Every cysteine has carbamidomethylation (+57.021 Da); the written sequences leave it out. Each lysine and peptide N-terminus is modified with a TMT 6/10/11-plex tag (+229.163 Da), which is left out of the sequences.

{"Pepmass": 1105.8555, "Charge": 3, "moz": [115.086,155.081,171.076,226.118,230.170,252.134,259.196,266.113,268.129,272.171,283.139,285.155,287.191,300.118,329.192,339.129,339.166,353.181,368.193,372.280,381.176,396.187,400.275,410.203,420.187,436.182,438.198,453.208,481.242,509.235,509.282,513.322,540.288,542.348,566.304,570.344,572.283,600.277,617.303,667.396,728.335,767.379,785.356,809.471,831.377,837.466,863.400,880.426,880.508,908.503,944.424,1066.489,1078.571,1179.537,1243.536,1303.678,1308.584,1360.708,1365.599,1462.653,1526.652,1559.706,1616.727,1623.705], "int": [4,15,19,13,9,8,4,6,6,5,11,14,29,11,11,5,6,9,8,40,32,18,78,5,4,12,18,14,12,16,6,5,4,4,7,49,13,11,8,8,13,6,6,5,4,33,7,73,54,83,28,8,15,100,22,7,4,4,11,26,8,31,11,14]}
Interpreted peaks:
272.171 → y2 +PR
329.192 → y3 +G
831.377 → y9
944.424 → y10 +P(ox)
1243.536 → y13 +P(ox)GE
1526.652 → y16 +PGE
1623.705 → y17 +P
287.191 → b1 +G
400.275 → b2 +L
513.322 → b3 +P(ox)
570.344 → b4 +G
667.396 → b5 +P
837.466 → b7 +P(ox)G
908.503 → b8 +A
1078.571 → b10 +P(ox)G
1303.678 → b12 +PQ
1360.708 → b13 +G
509.282 → y5-CH4SO
566.304 → y6-CH4SO
767.379 → y9-CH4SO
880.426 → y10-CH4SO
1066.489 → y12-CH4SO
1179.537 → y13-CH4SO
1308.584 → y14-CH4SO
1365.599 → y15-CH4SO
1462.653 → y16-CH4SO
1559.706 → y17-CH4SO
1616.727 → y18-CH4SO
259.196 → a1
372.280 → a2
542.348 → a4
809.471 → a7
880.508 → a8
252.134 → int. GPP
268.129 → int. P(ox)GP
283.139 → int. GPQ
300.118 → int. GEP(ox)
339.166 → int. PP(ox)GA
381.176 → int. P(ox)GPP(ox)
396.187 → int. P(ox)GPQ
438.198 → int. P(ox)GPP(ox)G
453.208 → int. P(ox)GPQG
509.235 → int. P(ox)GPP(ox)GA
600.277 → int. P(ox)GPQGF
230.170 → cleaved tag
Leading candidate: GLP(ox)GPP(ox)GAP(ox)GPQGFQGPPGEP(ox)GEP(ox)GGSGPM(ox)GPR
Confidence: low
Other candidates: GLP(ox)GPP(ox)GAP(ox)GPQGFQGPPGEP(ox)GEP(ox)GGSGP(ox)MGPR - very low
These differ only in where the modification sits.
Precursor neutral mass: 3314.545 Da

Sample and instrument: The sample was sourced from Mus musculus. Sample conditions: strain: C57BL/6J; genotype: wild type. Digestion: trypsin. The instrument was Orbitrap Fusion Lumos.